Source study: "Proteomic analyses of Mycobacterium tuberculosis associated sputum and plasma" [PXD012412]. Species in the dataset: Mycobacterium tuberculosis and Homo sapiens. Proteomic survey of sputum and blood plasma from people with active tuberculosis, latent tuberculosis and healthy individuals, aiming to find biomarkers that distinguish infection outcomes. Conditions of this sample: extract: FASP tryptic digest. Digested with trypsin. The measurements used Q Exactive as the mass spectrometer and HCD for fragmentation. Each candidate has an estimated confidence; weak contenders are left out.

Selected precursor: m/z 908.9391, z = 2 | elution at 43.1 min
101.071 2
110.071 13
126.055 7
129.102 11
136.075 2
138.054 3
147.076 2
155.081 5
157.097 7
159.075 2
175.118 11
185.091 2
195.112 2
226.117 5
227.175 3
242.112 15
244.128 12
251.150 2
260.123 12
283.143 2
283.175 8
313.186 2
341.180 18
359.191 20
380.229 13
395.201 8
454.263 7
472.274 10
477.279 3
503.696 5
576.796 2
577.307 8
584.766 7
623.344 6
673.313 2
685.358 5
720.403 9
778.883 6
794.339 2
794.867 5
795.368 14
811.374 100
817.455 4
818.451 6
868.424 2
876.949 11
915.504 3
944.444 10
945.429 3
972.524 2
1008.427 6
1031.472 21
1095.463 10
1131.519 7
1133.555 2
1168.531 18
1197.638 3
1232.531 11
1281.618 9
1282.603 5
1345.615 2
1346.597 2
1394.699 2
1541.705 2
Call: SATVILHSGSDM(ox)VQAER
Chance of being right: 99%
PTMs: oxidation on M12
Formula: C74H125N23O28S
Theoretical neutral mass: 1815.8785 Da
Intensity explained: 43%
Protein: Complement C3 (C3, P01024)
Organism: Homo sapiens
Termini: one end was not made by the enzyme
Residues whose order the peaks leave open: S1-A2, G9-E16
Interpreted peaks: {"imm Q": 101.071, "imm H": 110.071, "b2": 159.075, "y1": 175.118, "b3-H2O": 242.112, "b3": 260.123, "b4-H2O": 341.180, "b4": 359.191, "internal-LHSG": 395.201, "b5-H2O": 454.263, "b5": 472.274, "y12 2+": 673.313, "y6-CH4SO": 685.358, "precursor-CH4SO 2+": 876.949, "y9-CH4SO": 944.444, "y9": 1008.427, "y10-CH4SO": 1031.472, "y10": 1095.463, "y11-CH4SO": 1168.531, "y11": 1232.531, "y12-CH4SO": 1281.618, "y12": 1345.615, "y13-CH4SO": 1394.699}